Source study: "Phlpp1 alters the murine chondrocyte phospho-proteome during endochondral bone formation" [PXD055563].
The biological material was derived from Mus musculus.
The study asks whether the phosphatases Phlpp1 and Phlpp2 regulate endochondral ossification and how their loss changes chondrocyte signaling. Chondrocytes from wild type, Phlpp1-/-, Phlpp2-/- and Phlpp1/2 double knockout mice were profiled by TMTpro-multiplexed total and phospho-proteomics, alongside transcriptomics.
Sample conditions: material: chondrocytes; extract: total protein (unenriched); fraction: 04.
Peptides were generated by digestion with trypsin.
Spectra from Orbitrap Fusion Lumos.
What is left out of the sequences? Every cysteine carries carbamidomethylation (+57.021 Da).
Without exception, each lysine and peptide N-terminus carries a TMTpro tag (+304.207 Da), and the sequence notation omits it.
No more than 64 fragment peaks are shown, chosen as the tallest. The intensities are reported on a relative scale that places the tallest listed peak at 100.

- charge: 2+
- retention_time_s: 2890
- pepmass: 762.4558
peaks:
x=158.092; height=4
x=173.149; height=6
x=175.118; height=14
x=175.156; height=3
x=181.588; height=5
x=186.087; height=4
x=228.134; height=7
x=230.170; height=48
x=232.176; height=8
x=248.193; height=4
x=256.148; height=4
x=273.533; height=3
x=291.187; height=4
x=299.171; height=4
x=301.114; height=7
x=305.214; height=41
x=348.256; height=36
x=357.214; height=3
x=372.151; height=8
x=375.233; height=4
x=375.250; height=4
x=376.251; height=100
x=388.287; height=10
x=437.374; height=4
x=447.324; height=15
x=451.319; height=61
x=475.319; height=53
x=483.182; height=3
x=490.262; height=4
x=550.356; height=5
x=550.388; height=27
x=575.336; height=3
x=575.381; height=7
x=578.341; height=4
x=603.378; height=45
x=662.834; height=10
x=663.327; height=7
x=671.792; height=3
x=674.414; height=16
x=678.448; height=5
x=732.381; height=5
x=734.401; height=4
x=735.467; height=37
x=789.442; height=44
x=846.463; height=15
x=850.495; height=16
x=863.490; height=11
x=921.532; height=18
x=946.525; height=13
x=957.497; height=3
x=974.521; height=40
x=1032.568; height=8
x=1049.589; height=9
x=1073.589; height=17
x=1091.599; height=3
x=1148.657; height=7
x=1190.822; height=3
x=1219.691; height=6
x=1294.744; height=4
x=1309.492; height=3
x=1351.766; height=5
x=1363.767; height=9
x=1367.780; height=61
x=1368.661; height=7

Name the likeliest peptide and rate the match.
AVQADGQVK - secure, 99%

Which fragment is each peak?
376.251 [b1], 451.319 [y1], 475.319 [b2], 603.378 [b3], 789.442 [b5], 305.214 [cleaved tag], 974.521 [b7], 735.467 [y4], 348.256 [a1], 550.388 [y2], 921.532 [y6], 1073.589 [b8], 674.414 [b4], 850.495 [y5], 846.463 [b6], 447.324 [a2], 946.525 [a7], 1049.589 [y7], 372.151 [int. QADG], 1032.568 [y7-NH3], 228.134 [int. VQ], 301.114 [int. DGQ], 1148.657 [y8], 575.381 [a3], 678.448 [y3], 158.092 [int. GQ-CO], 299.171 [int. VQA], 186.087 [int. GQ], 957.497 [b7-NH3]

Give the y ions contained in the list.
y1, y2, y3, y4, y5, y6, y7 and y8.

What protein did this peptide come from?
Programmed cell death 6-interacting protein (Pdcd6ip, Q9WU78), residues 502 to 510.

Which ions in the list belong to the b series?
b1, b2, b3, b4, b5, b6, b7 and b8.